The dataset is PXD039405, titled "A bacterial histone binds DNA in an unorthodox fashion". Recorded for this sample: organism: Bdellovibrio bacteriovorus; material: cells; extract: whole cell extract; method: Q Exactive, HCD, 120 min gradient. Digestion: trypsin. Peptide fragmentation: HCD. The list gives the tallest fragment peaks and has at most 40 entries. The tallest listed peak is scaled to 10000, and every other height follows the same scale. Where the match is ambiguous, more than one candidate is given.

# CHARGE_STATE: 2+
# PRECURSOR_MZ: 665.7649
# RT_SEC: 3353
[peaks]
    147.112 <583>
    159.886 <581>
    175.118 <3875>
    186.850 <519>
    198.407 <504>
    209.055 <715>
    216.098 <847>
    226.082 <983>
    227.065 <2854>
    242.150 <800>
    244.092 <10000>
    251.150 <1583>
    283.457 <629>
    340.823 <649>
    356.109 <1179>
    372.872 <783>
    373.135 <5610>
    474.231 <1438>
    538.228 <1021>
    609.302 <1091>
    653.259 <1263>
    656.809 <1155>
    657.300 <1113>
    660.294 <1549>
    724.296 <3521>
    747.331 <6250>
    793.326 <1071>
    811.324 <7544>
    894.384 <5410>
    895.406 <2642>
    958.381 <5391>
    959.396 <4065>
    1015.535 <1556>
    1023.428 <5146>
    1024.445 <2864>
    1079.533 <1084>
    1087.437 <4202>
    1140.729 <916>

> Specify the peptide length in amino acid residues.
11 amino acid residues.

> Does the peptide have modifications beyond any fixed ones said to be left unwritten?
Yes. On the peptide: oxidation on M8.

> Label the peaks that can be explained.
175.118 → y1
538.228 → y4
653.259 → y5
724.296 → y6
811.324 → y7
958.381 → y8
1087.437 → y9
244.092 → b2
373.135 → b3
474.231 → y4-CH4SO
660.294 → y6-CH4SO
747.331 → y7-CH4SO
793.326 → y7-H2O
226.082 → b2-H2O
227.065 → b2-NH3
356.109 → b3-NH3
216.098 → a2

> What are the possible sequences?
DQEFSADM[+15.9949]TDR
Confidence: 0.99